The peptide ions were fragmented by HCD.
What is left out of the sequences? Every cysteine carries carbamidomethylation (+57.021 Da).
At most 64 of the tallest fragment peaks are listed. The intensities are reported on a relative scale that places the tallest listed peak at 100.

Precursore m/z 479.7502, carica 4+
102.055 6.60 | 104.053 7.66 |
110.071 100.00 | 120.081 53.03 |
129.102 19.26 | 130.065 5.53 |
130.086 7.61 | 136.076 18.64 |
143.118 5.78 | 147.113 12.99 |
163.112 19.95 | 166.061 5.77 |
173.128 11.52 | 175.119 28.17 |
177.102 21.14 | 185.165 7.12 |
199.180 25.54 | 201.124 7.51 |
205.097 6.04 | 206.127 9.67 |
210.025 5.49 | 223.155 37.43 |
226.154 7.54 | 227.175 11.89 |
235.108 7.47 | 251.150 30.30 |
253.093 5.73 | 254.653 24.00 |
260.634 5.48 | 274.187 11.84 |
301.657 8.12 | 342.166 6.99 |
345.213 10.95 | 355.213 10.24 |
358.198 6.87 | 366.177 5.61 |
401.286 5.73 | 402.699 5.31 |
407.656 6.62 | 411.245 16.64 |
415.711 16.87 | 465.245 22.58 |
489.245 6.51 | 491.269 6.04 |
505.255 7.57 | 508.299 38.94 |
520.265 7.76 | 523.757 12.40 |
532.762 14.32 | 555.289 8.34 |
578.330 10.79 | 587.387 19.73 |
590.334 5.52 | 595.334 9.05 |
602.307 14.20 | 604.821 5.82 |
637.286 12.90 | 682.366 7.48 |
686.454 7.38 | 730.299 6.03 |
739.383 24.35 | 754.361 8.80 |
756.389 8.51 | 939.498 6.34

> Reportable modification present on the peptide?
No, none.

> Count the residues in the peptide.
It has 17 residues.

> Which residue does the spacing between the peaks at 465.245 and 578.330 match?
The step is 113.085; leucine or isoleucine (L/I) has residue mass 113.084 and matches it.

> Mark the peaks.
110.071 (Imm-H); 120.081 (Imm-F); 173.128 (int(SL-CO)); 175.119 (y_1+); 201.124 (int(SL)); 206.127 (y_3++); 223.155 (a_2+); 235.108 (int(FS)); 251.150 (b_2+); 253.093 (int(HD)); 254.653 (y_4++); 274.187 (y_2+); 358.198 (b_6++); 366.177 (int(DIH)); 411.245 (y_3+); 415.711 (b_7++); 465.245 (b_4+); 489.245 (b_8++); 491.269 (y_4-NH3+); 508.299 (y_4+); 523.757 (b_9-H2O++); 532.762 (b_9++); 578.330 (b_5+); 595.334 (y_5+); 682.366 (y_6+); 739.383 (y_7+); 939.498 (y_9+)

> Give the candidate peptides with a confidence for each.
{"HIVDIHDFSLGSSPHVR": "99%"}